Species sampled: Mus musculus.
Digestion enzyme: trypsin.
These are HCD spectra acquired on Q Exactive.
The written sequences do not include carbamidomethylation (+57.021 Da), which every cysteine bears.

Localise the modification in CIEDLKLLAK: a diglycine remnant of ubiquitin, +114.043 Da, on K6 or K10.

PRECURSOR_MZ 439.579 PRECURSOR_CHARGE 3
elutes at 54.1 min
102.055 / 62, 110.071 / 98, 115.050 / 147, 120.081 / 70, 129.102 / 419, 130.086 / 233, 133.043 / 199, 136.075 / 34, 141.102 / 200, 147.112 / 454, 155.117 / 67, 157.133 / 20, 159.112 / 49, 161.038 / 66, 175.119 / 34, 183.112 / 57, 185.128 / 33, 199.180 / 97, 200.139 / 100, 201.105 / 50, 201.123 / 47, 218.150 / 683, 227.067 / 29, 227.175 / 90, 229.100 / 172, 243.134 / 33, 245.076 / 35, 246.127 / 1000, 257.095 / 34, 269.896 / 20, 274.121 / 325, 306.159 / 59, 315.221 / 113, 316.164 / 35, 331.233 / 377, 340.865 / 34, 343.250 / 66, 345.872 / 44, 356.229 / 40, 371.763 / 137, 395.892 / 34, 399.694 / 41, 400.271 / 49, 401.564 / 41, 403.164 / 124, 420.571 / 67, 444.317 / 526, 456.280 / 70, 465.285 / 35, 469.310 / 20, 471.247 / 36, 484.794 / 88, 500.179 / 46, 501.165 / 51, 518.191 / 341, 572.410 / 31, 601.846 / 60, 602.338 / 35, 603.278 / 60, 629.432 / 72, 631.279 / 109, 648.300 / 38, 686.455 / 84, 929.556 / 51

Site: K6. Peptide: CIEDLK[+114.0429]LLAK. y1 at 147.112, y2 at 218.150 and y4 at 444.317: consistent with K6, not with K10.

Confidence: near certain
Assigned peaks: 147.11 [y1], 218.15 [y2], 331.23 [y3], 444.32 [y4], 686.46 [y5], 400.27 [y6^2], 274.12 [b2], 403.16 [b3], 518.19 [b4], 631.28 [b5], 129.10 [y1-18], 130.09 [y1-17], 200.14 [y2-18], 201.12 [y2-17], 500.18 [b4-18], 133.04 [a1], 246.13 [a2], 603.28 [a5], 157.13 [internal-LA-28], 185.13 [internal-LA], 199.18 [internal-LL-28], 227.07 [internal-ED-18], 227.18 [internal-LL], 243.13 [internal-IE], 245.08 [internal-ED], 356.23 [internal-LK[+114.0429]], 469.31 [internal-LK[+114.0429]L], 471.25 [internal-IEDL], 102.06 [imm E]